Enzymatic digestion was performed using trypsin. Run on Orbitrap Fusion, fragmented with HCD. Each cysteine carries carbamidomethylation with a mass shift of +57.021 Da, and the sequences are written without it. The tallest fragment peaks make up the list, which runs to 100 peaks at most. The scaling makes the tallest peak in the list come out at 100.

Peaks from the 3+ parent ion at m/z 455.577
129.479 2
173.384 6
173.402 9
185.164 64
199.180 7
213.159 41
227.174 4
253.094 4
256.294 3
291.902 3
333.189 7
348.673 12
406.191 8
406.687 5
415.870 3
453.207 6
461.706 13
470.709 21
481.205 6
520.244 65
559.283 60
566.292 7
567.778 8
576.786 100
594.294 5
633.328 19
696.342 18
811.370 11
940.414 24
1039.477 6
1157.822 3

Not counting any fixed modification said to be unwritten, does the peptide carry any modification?
No, none to report.

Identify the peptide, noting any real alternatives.
VLIVEDHPETGR
ID confidence: secure
Close rivals: n/a

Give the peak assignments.
185.164 = a2; 199.180 = int. LI-CO; 213.159 = b2; 227.174 = int. LI; 253.094 = int. DH; 333.189 = y3; 348.673 = y6 2+; 406.191 = y7 2+; 461.706 = y8-H2O 2+; 470.709 = y8 2+; 481.205 = int. VEDH; 520.244 = y9 2+; 559.283 = y5; 567.778 = y10-H2O 2+; 576.786 = y10 2+; 633.328 = y11 2+; 696.342 = y6; 811.370 = y7; 940.414 = y8; 1039.477 = y9

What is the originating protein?
Transcriptional activator protein CzcR (czcR, A0A0D8FVI4), residues 3 to 14.

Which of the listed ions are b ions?
b2.

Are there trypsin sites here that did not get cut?
Missed sites: 0.

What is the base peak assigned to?
That peak, m/z 576.786, is y10 2+: the last 10 residues (IVEDHPETGR), charge 2+.